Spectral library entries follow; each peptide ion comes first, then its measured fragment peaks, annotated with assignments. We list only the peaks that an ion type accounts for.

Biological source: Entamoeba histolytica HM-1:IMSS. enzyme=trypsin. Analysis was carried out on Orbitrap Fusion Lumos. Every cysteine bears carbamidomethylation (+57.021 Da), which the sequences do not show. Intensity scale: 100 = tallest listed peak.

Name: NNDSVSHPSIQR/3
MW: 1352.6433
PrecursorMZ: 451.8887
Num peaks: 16
158.093 10 y1-NH3
175.119 33 y1
212.066 6 b2-NH3
229.094 8 b2
300.677 15 y5^2
327.094 5 b3-NH3
369.207 11 y6^2
412.722 25 y7^2
416.261 5 y3
462.257 9 y8^2
503.296 10 y4
505.773 12 y9^2
563.288 13 y10^2
600.346 100 y5
611.797 5 y11-NH3^2
824.436 14 y7
Assignment confidence: 99%

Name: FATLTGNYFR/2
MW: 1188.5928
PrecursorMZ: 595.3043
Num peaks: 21
136.076 31 immonium Y
173.092 7 int AT
175.119 25 y1
187.144 29 int TL-CO
191.118 52 a2
197.129 8 int TL-H2O
215.139 17 int TL
219.113 50 b2
302.150 19 b3-H2O
320.160 20 b3
322.187 5 y2
477.246 6 y8-H2O^2
599.293 7 y4
656.314 44 y5
757.362 100 y6
870.445 33 y7
953.485 5 y8-H2O
954.475 4 y8-NH3
971.493 49 y8
1024.522 4 y9-H2O
1042.531 11 y9
Assignment confidence: 99%

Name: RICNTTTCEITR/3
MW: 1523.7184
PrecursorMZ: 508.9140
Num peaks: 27
175.119 36 y1
259.141 10 y2-NH3
262.086 10 int TC
270.193 21 b2
276.167 20 y2
290.081 10 int CE
314.156 28 b5-H2O^2
323.160 13 b5^2
339.666 9 y5^2
364.679 29 b6-H2O^2
389.251 41 y3
415.201 15 b7-H2O^2
430.224 29 b3
491.234 11 y8^2
516.271 9 a4
518.293 61 y4
544.266 54 b4
617.320 18 a5
627.302 25 b5-H2O
645.314 29 b5
661.298 8 y5-NH3
678.323 89 y5
718.363 11 a6
728.350 13 b6-H2O
746.359 12 b6
779.371 100 y6
880.418 26 y7
Assignment confidence: 99%

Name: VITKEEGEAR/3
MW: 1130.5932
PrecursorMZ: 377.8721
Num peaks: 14
158.093 6 y1-NH3
175.119 40 y1
185.165 38 a2
246.156 19 y2
401.191 10 y7-NH3^2
409.705 28 y7^2
432.221 33 y4
451.224 7 y8-H2O^2
460.229 38 y8^2
507.764 10 y9-H2O^2
516.769 8 y9^2
561.262 27 y5
690.304 100 y6
818.400 15 y7
Assignment confidence: 99%